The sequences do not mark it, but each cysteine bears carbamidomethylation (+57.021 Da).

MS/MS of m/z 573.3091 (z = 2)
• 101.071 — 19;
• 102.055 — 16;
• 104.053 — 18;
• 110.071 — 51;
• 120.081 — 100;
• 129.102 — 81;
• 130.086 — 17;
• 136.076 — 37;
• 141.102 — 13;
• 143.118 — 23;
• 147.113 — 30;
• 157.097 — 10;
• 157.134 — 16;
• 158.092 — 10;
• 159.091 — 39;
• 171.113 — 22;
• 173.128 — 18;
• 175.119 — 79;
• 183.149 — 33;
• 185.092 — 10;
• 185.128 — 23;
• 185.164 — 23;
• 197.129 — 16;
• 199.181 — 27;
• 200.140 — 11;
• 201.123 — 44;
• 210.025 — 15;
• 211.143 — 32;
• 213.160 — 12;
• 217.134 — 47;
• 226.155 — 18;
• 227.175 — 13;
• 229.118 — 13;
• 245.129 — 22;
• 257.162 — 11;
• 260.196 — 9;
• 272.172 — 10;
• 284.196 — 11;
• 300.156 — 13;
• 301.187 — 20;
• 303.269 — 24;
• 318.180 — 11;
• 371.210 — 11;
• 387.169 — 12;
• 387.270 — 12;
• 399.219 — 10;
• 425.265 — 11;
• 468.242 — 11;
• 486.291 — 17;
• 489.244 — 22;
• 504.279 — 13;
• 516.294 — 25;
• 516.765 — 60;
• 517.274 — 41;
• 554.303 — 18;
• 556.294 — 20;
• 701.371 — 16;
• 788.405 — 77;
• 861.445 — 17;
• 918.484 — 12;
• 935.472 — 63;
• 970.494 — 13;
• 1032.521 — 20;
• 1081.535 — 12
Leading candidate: LPFSFEHIR
Probability: 99%
PTMs: none
Chemical formula: C55H80N14O13
Calculated monoisotopic mass: 1144.6029 Da
Precursor error: +0.6 ppm
Intensity explained: 38%
Backbone bonds with an ion: 7 of 8
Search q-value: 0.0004
Measured neutral mass: 1144.604 Da
Peptide ends: one end was not made by the enzyme
Fragment assignments: 102.055 = immonium E, 110.071 = immonium H, 120.081 = immonium F, 158.092 = y1-NH3, 175.119 = y1, 183.149 = a2, 211.143 = b2, 425.265 = y3, 468.242 = y7++, 516.765 = y8++, 554.303 = y4, 701.371 = y5, 788.405 = y6, 935.472 = y7, 1032.521 = y8

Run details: In terms of species, the sample is from Homo sapiens. Tissue lysed in 5% SDS, S-Trap digestion with trypsin, nanoUPLC C18 (T3 HSS) 150 min gradient, Q Exactive HFX, data-dependent acquisition Top20. Recorded for this sample: material: brain tissue; clinical group: idiopathic Parkinson's disease. Proteins were cut into peptides with trypsin. Ion dissociation was performed by HCD.